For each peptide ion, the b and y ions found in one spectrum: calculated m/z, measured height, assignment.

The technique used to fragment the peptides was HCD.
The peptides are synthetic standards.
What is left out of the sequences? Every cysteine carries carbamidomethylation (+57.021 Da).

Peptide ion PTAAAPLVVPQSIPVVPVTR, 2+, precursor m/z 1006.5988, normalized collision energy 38
175.119,607 (y1)
199.108,178 (b2)
270.145,494 (b3)
341.182,684 (b4)
412.219,298 (b5)
472.288,288 (y4)
509.272,100 (b6)
571.356,65 (y5)
622.356,142 (b7)
721.424,124 (b8)
767.477,339 (y7)
880.561,44 (y8)
967.594,47 (y9)
1192.705,999 (y11)
1291.773,295 (y12)
1390.842,113 (y13)
1600.979,431 (y15)
1672.016,66 (y16)

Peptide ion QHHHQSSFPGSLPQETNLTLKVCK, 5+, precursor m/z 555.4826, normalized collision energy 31
147.113,113 (y1)
266.125,46 (b2)
307.143,264 (y2)
324.199,22 (y5^2)
374.723,32 (y6^2)
378.170,23 (b6^2)
403.184,43 (b3)
406.212,154 (y3)
421.686,70 (b7^2)
477.594,999 (y12^3)
488.286,24 (y8^2)
495.220,208 (b8^2)
534.307,148 (y4)
538.810,59 (y9^2)
540.243,25 (b4)
543.747,40 (b9^2)
572.258,201 (b10^2)
603.332,213 (y10^2)
615.774,200 (b11^2)
647.391,127 (y5)
667.361,129 (y11^2)
668.301,54 (b5)
715.887,840 (y12^2)
720.842,22 (b13^2)
747.366,21 (b20^3)
748.439,179 (y6)
842.365,24 (b7)
861.523,60 (y7)
975.566,46 (y8)
989.434,158 (b8)
1076.613,85 (y9)
1205.656,116 (y10)

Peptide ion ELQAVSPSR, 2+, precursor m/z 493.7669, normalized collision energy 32
175.119,80 (y1)
223.622,24 (y4^2)
243.134,73 (b2)
262.151,19 (y2)
273.156,14 (y5^2)
359.204,305 (y3)
371.193,101 (b3)
372.704,23 (y7^2)
442.230,66 (b4)
446.236,999 (y4)
541.298,5 (b5)
545.304,612 (y5)
616.341,868 (y6)
744.400,439 (y7)
857.484,7 (y8)

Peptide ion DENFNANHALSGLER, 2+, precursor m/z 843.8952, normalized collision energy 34
175.119,601 (y1)
245.077,749 (b2)
304.162,141 (y2)
359.120,808 (b3)
417.246,57 (y3)
441.743,195 (y8^2)
474.267,332 (y4)
498.765,91 (y9^2)
506.188,218 (b4)
534.283,105 (y10^2)
561.299,748 (y5)
591.305,242 (y11^2)
620.231,62 (b5)
664.839,250 (y12^2)
674.383,733 (y6)
691.268,177 (b6)
721.860,258 (y13^2)
745.420,999 (y7)
786.382,103 (y14^2)
882.479,695 (y8)
942.370,112 (b8)
996.522,488 (y9)
1013.407,97 (b9)
1067.559,434 (y10)
1126.491,46 (b10)
1181.602,388 (y11)
1328.671,65 (y12)
1442.714,14 (y13)
1512.671,12 (b14)

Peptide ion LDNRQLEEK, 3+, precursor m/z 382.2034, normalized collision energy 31
147.113,336 (y1)
229.118,39 (b2)
276.155,228 (y2)
401.725,39 (y6^2)
405.198,56 (y3)
458.746,520 (y7^2)
516.259,999 (y8^2)
518.282,40 (y4)
627.321,135 (b5)

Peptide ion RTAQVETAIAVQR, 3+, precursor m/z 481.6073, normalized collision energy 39
165.100,3 (b3^2)
175.119,312 (y1)
201.627,6 (y3^2)
229.130,87 (b4^2)
237.145,3 (y4^2)
258.156,27 (b2)
278.664,26 (b5^2)
293.687,17 (y5^2)
303.178,154 (y2)
329.193,172 (b3)
343.185,25 (b6^2)
393.709,54 (b7^2)
402.246,360 (y3)
457.252,875 (b4)
473.283,999 (y4)
556.320,413 (b5)
586.367,513 (y5)
657.404,256 (y6)
685.363,235 (b6)
758.452,278 (y7)
786.410,91 (b7)
857.448,143 (b8)
887.495,54 (y8)
970.532,9 (b9)
986.563,6 (y9)
1041.569,4 (b10)

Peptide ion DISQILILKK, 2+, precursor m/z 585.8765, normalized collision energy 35
147.113,999 (y1)
229.118,725 (b2)
275.208,335 (y2)
388.292,320 (y3)
444.209,116 (b4)
471.821,237 (y8^2)
501.376,266 (y4)
614.460,402 (y5)
727.544,386 (y6)
942.635,573 (y8)